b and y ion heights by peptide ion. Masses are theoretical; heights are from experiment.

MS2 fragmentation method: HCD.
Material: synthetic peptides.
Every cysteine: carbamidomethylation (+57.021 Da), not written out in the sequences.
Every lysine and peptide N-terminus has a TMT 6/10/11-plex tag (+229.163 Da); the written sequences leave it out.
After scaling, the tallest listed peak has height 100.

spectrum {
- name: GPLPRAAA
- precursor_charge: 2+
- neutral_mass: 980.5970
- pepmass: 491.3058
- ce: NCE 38
m/z	Intensity	ion
161.092	14.0	y2
232.129	2.0	y3
287.192	23.0	b1
375.745	40.0	b5++
384.244	6.0	b2
411.263	6.0	b6++
446.782	10.0	b7++
485.283	16.0	y5
497.328	100.0	b3
598.367	2.0	y6
695.420	20.0	y7
}

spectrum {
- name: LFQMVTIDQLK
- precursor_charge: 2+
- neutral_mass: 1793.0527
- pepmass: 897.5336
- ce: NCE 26
m/z	Intensity	ion
343.254	54.0	b1
376.276	47.0	y1
489.360	17.0	y2
490.323	31.0	b2
617.418	100.0	y3
618.381	33.0	b3
726.410	3.0	y10++
732.445	35.0	y4
749.422	34.0	b4
845.529	17.0	y5
848.490	49.0	b5
946.577	54.0	y6
949.538	18.0	b6
1045.646	29.0	y7
1062.622	18.0	b7
1176.686	23.0	y8
1177.649	71.0	b8
1304.745	18.0	y9
1305.707	15.0	b9
1418.792	15.0	b10
1451.813	30.0	y10
}

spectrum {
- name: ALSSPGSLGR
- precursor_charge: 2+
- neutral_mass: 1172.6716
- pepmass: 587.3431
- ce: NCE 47
m/z	Intensity	ion
175.119	100.0	y1
232.140	11.0	y2
301.207	63.0	b1
337.185	14.0	y7++
414.291	29.0	b2
432.257	4.0	y4
489.278	4.0	y5
501.323	36.0	b3
586.331	21.0	y6
588.355	45.0	b4
673.363	7.0	y7
742.430	13.0	b6
760.395	10.0	y8
829.462	19.0	b7
873.479	8.0	y9
}

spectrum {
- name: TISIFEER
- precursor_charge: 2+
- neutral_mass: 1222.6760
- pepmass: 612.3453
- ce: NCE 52
m/z	Intensity	ion
175.119	100.0	y1
304.162	43.0	y2
331.218	51.0	b1
433.204	3.0	y3
444.302	32.0	b2
531.334	67.0	b3
580.273	4.0	y4
644.418	10.0	b4
693.357	2.0	y5
780.389	2.0	y6
791.486	2.0	b5
893.473	1.0	y7
}

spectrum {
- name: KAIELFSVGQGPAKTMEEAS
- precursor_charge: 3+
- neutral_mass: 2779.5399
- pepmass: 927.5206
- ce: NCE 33
m/z	Intensity	ion
106.050	3.0	y1
177.087	2.0	y2
294.218	1.0	b1++
306.130	2.0	y3
329.736	3.0	b2++
386.278	11.0	b3++
435.172	2.0	y4
450.800	48.0	b4++
507.342	53.0	b5++
580.876	65.0	b6++
587.428	8.0	b1
596.808	6.0	y9++
624.392	100.0	b7++
658.465	4.0	b2
673.926	29.0	b8++
702.437	40.0	b9++
766.466	35.0	b10++
771.549	6.0	b3
794.977	27.0	b11++
879.022	2.0	b13++
900.592	12.0	b4
1013.676	13.0	b5
1024.518	7.0	y7
1057.651	6.0	b14++
1095.555	3.0	y8
1108.175	3.0	b15++
1160.744	13.0	b6
1192.608	21.0	y9
1247.776	11.0	b7
1249.630	28.0	y10
1346.845	5.0	b8
1377.688	3.0	y11
1403.866	6.0	b9
1434.710	15.0	y12
1531.925	3.0	b10
1533.778	3.0	y13
1620.810	2.0	y14
}

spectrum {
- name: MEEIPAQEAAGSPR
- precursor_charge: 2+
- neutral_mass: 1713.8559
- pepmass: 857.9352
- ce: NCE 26
m/z	Intensity	ion
175.119	4.0	y1
272.172	9.0	y2
361.211	20.0	b1
487.262	5.0	y5
490.253	22.0	b2
558.299	22.0	y6
619.296	50.0	b3
687.342	5.0	y7
732.380	81.0	b4
815.401	4.0	y8
829.433	6.0	b5
886.438	5.0	y9
900.470	6.0	b6
983.490	100.0	y10
1028.528	7.0	b7
1096.575	21.0	y11
1157.571	14.0	b8
1225.617	20.0	y12
1228.608	8.0	b9
1299.645	5.0	b10
1354.660	26.0	y13
1356.667	4.0	b11
1443.699	9.0	b12
}

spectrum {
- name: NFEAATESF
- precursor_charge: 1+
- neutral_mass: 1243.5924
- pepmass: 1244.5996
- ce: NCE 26
m/z	Intensity	ion
344.213	16.0	b1
491.282	18.0	b2
620.324	61.0	b3
691.361	59.0	b4
762.398	82.0	b5
863.446	54.0	b6
992.489	100.0	b7
1079.521	62.0	b8
}